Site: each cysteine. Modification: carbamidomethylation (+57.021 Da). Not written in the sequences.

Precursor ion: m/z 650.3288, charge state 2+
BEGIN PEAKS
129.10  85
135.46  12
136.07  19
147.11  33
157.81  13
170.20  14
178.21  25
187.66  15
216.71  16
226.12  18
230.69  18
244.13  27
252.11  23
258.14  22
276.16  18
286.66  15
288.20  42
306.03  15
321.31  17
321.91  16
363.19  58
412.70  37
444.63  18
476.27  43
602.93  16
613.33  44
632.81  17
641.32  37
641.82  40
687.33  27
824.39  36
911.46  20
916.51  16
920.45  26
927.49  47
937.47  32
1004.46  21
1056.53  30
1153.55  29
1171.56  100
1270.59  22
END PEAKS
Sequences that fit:
1. KDENSIHLSEK (99%)
Formula: C54H90N16O21 | Calculated monoisotopic mass: 1298.6466 Da | Mass error: -2.8 ppm | Explained intensity: 67% | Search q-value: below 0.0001 | Residues whose order the peaks leave open: N4-I6
Interpreted peaks: 147.11 (y1); 276.16 (y2); 363.19 (y3); 476.27 (y4); 613.33 (y5); 927.49 (y8); 1056.53 (y9); 1171.56 (y10); 244.13 (b2); 687.33 (b6); 824.39 (b7); 412.70 (b7²⁺); 937.47 (b8); 1153.55 (b10); 129.10 (y1-H2O); 258.14 (y2-H2O); 226.12 (b2-H2O); 920.45 (b8-NH3); 641.32 (p-H2O²⁺); 641.82 (p-NH3²⁺)

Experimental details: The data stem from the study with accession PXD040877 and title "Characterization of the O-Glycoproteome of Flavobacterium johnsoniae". The sample comes from Flavobacterium johnsoniae UW101. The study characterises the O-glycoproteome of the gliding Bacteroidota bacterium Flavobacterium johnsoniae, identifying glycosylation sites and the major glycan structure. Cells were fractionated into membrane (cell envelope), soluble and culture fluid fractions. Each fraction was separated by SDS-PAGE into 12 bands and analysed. The sample: strain: UW101; extract: SDS-PAGE gel bands, trypsin digest. Protein cleavage by trypsin. The instrument was Orbitrap Fusion Lumos.